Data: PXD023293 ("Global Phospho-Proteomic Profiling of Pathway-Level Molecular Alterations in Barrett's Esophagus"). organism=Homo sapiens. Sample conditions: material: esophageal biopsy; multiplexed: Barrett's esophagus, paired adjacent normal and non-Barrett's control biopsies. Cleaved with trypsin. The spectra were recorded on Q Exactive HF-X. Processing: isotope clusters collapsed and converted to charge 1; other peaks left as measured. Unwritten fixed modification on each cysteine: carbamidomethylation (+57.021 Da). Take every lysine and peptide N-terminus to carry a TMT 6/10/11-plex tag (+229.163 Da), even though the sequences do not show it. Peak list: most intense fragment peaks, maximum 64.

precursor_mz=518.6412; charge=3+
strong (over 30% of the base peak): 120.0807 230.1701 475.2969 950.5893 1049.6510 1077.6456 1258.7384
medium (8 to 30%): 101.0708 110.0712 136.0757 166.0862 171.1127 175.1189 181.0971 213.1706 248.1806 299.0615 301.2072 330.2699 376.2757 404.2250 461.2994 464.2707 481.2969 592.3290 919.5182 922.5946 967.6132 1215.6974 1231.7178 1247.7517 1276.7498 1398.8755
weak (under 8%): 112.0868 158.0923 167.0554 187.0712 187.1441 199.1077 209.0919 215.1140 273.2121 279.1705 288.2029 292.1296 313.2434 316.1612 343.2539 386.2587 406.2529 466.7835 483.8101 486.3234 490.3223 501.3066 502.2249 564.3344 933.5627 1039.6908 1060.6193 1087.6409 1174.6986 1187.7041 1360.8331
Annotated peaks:
101.0708 immonium Q
120.0807 immonium F
136.0757 immonium Y
166.0862 y1
230.1701 cleaved tag
273.2121 a1
279.1705 y2
301.2072 b1
464.2707 b2
466.7835 b4-NH3++
475.2969 b4++
564.3344 a3
592.3290 b3
1049.6510 a5
1060.6193 b5-NH3
1077.6456 b5
1174.6986 b6
Peptide matches:
- AYQKQPTIF (0.99)
Mods: only the fixed ones | Elemental formula: C68[13C]8H118N14[15N]2O18 | Calculated mass: 1552.9019 Da | Error: -0.1 ppm | Cleavages seen: 8 of 8 | Species: Homo sapiens | Residues whose order the peaks leave open: none